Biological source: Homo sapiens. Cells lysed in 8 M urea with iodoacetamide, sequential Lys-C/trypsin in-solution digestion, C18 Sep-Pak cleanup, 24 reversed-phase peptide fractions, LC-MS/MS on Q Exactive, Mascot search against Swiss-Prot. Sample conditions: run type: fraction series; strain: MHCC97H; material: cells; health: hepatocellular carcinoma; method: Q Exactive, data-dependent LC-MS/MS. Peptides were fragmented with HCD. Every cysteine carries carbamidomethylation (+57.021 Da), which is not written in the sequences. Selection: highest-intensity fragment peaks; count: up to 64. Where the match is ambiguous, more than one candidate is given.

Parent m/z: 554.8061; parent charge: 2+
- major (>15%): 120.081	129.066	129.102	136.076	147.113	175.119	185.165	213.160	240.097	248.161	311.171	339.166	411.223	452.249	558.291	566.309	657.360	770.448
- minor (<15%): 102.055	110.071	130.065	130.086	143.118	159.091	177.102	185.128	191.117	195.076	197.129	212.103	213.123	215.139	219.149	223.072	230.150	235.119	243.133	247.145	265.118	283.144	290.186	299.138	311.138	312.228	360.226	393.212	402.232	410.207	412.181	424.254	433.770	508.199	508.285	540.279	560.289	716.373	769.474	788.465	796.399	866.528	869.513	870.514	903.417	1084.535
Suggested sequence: [-17.0265]-QQVLVFYTK
Conf.: 99%
Lower-ranked matches: nothing close
Elemental formula: C54H81N11O14
Theoretical neutral mass: 1107.5964 Da
Precursor error: +1.1 ppm
Explained intensity: 78%
Cleavages seen: 7 of 8
From protein: FHF complex subunit HOOK interacting protein 2A (FHIP2A, Q5W0V3)
Protein positions: 105-113
Residues the ladder does not order: Q1-Q2
Fragment assignments: F immonium 120.081, y1-H2O 129.102, y1-NH3 130.086, Y immonium 136.076, y1 147.113, int VL-CO 185.165, a2 212.103, int VL 213.160, int VF-CO 219.149, b2-NH3 223.072, y2-H2O 230.150, b2 240.097, int VF 247.145, y2 248.161, int YT 265.118, int FY-CO 283.144, int FY 311.138, a3 311.171, int VLV 312.228, b3 339.166, int LVF 360.226, y3-H2O 393.212, int VFY 410.207, y3 411.223, a4 424.254, b4 452.249, y4-H2O 540.279, y4 558.291, y5 657.360, y6 770.448, y7 869.513